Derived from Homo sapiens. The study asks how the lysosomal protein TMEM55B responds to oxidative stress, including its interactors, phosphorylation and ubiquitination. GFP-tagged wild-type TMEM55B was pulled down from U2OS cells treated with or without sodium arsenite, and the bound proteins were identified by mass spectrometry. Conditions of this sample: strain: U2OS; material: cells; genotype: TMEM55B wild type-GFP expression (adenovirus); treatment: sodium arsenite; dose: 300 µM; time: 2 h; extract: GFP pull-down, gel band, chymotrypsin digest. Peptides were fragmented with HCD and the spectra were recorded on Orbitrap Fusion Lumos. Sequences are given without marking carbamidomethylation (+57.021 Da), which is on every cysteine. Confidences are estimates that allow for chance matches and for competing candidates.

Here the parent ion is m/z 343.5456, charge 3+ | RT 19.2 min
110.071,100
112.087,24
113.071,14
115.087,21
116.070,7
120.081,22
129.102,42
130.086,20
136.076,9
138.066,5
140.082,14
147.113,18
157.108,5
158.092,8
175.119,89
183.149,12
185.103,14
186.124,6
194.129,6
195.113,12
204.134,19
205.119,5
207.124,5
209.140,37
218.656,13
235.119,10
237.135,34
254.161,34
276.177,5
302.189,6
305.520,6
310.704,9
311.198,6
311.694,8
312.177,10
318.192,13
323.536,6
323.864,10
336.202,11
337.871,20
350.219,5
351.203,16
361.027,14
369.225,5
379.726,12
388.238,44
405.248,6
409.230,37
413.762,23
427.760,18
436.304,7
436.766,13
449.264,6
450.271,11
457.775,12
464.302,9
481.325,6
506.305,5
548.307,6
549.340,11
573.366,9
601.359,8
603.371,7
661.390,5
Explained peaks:
y1 +R	175.12
y2 +H	312.18
y3 +P	409.23
y3++	205.12
y6++ +PIR	388.24
b2 +PR	254.16
b4 +PI	464.30
b5++ +R	310.70
b7++ +PH	427.76
y1-H2O	157.11
y1-NH3	158.09
y4-NH3	548.31
y5-NH3	661.39
y6-NH3++	379.73
y7-NH3++	457.78
b2-NH3	237.14
b5-NH3	603.37
b5-NH3++	302.19
a4	436.30
p-NH3+++	337.87
int(PH-CO)	207.12
int(PH)	235.12
int(PIRPH)	601.36
imm(H)	110.07
imm(R-NH3)	112.09
Best hit: PRPIRPHR [98%]
Modified residues: none
Elemental formula: C45H77N19O9
Cleavages seen: 5 of 7
Protein match: TBC1 domain family member 9B (TBC1D9B, Q66K14)
Protein's organism: Homo sapiens
Peptide ends: one end was not made by the enzyme
Residues whose order the peaks leave open: P1-R2, P3-I4